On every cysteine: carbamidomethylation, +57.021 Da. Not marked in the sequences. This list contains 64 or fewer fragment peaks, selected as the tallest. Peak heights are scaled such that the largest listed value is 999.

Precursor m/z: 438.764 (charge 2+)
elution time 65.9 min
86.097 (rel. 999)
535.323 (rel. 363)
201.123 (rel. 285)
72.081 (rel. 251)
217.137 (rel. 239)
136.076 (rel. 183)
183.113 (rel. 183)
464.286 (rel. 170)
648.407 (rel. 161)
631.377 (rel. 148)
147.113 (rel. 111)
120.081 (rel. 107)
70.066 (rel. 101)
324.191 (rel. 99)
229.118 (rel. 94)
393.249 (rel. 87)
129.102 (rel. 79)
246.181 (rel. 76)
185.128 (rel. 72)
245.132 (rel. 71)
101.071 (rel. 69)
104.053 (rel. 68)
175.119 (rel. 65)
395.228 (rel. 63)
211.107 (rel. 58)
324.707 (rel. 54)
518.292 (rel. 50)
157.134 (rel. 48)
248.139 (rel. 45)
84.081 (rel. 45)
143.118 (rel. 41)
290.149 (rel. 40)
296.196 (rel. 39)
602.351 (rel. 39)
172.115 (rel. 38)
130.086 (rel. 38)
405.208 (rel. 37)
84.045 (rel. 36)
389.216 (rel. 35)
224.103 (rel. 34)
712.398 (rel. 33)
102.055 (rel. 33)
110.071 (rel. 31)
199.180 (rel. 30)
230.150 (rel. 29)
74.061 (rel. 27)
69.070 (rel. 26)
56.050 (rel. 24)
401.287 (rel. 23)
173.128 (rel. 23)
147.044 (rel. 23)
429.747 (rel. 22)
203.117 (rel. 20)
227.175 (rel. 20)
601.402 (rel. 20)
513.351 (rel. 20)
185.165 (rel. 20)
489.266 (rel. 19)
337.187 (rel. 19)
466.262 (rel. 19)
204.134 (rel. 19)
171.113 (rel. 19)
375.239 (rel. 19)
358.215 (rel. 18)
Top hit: EVIAAFVK
Estimated confidence: 99%
Chemical formula: C42H69N9O11
Theoretical neutral mass: 875.5117 Da
Matched intensity: 68%
Protein's organism: Cryptococcus neoformans
Neutral mass: 875.513 Da
Order not shown by the fragments: E1-V2
Labelled peaks: L/I immonium (86.097), y5 (535.323), a2 (201.123), V immonium (72.081), y4 (464.286), y6 (648.407), y6-17 (631.377), y1 (147.113), F immonium (120.081), b3-18 (324.191), b2 (229.118), y3 (393.249), y1-18 (129.102), y2 (246.181), internal IA (185.128), b4-18 (395.228), b2-18 (211.107), y6^2+ (324.707), y5-17 (518.292), internal IA-28 (157.134), K-17 immonium (84.081), internal AAF (290.149), y1-17 (130.086), E-18 immonium (84.045), internal AAFV (389.216), b7-18 (712.398), a1 (102.055), b5-18 (466.262), y3-18 (375.239)

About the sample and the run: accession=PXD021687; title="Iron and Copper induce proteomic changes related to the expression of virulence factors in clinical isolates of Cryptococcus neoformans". Sample source (organism): Cryptococcus neoformans VNI. Conditions of this sample: strain: clinical isolate 2807 (VNI); material: cytoplasmic protein extract of yeast cells; medium: minimal medium. The proteins underwent trypsin digestion. Spectrometer: Q Exactive HF.